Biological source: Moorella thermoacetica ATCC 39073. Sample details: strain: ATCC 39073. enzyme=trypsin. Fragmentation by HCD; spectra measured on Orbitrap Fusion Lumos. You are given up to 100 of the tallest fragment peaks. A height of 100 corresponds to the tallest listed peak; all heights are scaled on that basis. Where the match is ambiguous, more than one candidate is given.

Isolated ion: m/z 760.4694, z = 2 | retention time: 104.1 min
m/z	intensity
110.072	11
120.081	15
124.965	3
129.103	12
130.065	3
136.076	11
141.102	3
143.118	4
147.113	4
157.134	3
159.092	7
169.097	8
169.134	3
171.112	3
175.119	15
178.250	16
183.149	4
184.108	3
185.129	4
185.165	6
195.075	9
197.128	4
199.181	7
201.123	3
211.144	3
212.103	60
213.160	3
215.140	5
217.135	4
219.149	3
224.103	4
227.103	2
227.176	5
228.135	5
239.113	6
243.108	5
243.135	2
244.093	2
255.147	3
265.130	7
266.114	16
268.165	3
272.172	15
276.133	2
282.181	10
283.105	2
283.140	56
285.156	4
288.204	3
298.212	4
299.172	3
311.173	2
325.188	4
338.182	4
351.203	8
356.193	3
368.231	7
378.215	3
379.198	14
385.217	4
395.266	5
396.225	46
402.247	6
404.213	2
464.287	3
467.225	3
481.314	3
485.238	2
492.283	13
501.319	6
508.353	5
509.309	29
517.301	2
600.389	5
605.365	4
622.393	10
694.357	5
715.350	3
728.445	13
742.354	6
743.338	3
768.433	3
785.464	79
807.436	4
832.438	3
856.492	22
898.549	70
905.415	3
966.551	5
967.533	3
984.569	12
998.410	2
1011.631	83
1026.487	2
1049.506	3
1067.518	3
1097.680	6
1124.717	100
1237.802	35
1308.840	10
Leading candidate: NPAIIIIGQVVNLR
Match confidence: 99%
Other possibilities: none
Error: -0.2 ppm
Matched intensity: 73%
Bonds covered: 12 of 13
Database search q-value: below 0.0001
Precursor neutral mass: 1518.924 Da
Residues the ladder does not order: N1-P2
Peak assignments: 175.119: y1, 288.204: y2, 402.247: y3, 501.319: y4, 600.389: y5, 728.445: y6, 785.464: y7, 898.549: y8, 1011.631: y9, 1124.717: y10, 1237.802: y11, 1308.840: y12, 212.103: b2, 283.140: b3, 396.225: b4, 509.309: b5, 622.393: b6, 385.217: y3-NH3, 768.433: y7-NH3, 195.075: b2-NH3, 265.130: b3-H2O, 266.114: b3-NH3, 378.215: b4-H2O, 379.198: b4-NH3, 492.283: b5-NH3, 605.365: b6-NH3, 184.108: a2, 255.147: a3, 368.231: a4, 481.314: a5, 141.102: internal PA-CO, 143.118: internal IG-CO, 157.134: internal AI-CO, 169.097: internal PA, 171.112: internal IG, 185.129: internal AI, 199.181: internal II-CO, 227.176: internal II, 228.135: internal QV, 282.181: internal PAI, 285.156: internal GQV, 298.212: internal AII, 299.172: internal IGQ, 395.266: internal PAII, 508.353: internal PAIII
Probably co-isolated: HTLAAAELMEIIKPAVTELAR, 3+, precursor 759.76. Ions: 239.113: b2, 694.357: b7, 807.436: b8, 856.492: y8, 1067.518: b10